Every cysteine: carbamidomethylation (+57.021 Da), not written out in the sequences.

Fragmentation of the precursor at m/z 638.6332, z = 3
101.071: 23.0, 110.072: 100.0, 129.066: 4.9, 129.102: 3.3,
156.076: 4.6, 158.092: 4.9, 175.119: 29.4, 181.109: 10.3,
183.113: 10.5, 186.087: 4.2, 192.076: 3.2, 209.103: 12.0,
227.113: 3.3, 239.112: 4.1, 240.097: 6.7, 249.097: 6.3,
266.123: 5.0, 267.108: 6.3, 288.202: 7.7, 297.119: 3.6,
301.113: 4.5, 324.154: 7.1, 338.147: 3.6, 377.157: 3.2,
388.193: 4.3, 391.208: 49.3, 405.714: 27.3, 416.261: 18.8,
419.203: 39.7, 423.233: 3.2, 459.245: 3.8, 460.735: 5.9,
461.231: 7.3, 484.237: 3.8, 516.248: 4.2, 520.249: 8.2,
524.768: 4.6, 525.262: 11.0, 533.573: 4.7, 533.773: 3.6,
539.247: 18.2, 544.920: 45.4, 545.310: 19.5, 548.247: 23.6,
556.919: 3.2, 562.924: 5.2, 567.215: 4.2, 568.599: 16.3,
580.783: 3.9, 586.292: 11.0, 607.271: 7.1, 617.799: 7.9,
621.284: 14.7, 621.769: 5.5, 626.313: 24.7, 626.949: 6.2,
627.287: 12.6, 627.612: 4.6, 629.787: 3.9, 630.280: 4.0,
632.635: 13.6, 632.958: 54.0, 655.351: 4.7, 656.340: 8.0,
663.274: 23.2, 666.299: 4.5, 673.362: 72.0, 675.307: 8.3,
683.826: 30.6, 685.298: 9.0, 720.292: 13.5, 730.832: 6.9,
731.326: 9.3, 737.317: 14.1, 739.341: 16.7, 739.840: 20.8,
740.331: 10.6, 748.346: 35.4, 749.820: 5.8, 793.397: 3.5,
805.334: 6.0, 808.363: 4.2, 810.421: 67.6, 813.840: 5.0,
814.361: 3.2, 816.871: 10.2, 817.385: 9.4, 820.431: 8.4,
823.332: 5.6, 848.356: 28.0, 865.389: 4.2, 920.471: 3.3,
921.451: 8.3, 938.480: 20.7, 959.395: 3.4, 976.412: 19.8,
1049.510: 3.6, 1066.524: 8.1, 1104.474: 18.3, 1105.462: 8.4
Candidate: [Gln->pyro-Glu]-QVAHEDGQQQHQEQLR
Chance of being right: 99%
Lower-ranked matches: nothing close
Modifications: cyclisation to pyroglutamate on the N-terminus
Chemical formula: C78H120N28O29
Calculated monoisotopic mass: 1912.8776 Da
Precursor error: +0.1 ppm
Intensity explained: 79%
Protein's organism: Mus musculus
Observed mass: 1912.878 Da
Residues the ladder does not order: Q1-V2
Peak labels: 175.12 = y1, 288.20 = y2, 416.26 = y3, 673.36 = y5, 810.42 = y6, 405.71 = y6²⁺, 938.48 = y7, 533.77 = y8²⁺, 626.31 = y10²⁺, 683.83 = y11²⁺, 748.35 = y12²⁺, 816.87 = y13²⁺, 544.92 = y13³⁺, 568.60 = y14³⁺, 419.20 = b4, 548.25 = b5, 663.27 = b6, 720.29 = b7, 848.36 = b8, 976.41 = b9, 1104.47 = b10, 685.30 = b12²⁺, 749.82 = b13²⁺, 813.84 = b14²⁺, 158.09 = y1-NH3, 655.35 = y5-H2O, 656.34 = y5-NH3, 793.40 = y6-NH3, 920.47 = y7-H2O, 921.45 = y7-NH3, 460.74 = y7-H2O²⁺, 461.23 = y7-NH3²⁺, 1049.51 = y8-NH3, 524.77 = y8-H2O²⁺, 525.26 = y8-NH3²⁺, 617.80 = y10-NH3²⁺, 675.31 = y11-NH3²⁺, 739.34 = y12-H2O²⁺, 739.84 = y12-NH3²⁺, 808.36 = y13-NH3²⁺, 805.33 = b14-NH3²⁺, 183.11 = a2, 391.21 = a4, 520.25 = a5, 632.64 = prec-H2O³⁺, 632.96 = prec-NH3³⁺, 181.11 = int. AH-CO, 186.09 = int. GQ, 209.10 = int. AH, 239.11 = int. HE-CO, 249.10 = int. HE-H2O, 266.12 = int. QH, 267.11 = int. HE, 301.11 = int. DGQ, 338.15 = int. AHE, 101.07 = immonium Q, 110.07 = immonium H

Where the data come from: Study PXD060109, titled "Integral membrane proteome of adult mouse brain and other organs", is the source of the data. Species of origin: Mus musculus. Conditions of this sample: genotype: wild type; material: intestine; extract: integral membrane fraction (carbonate-extracted); time: adult. The protease here was trypsin.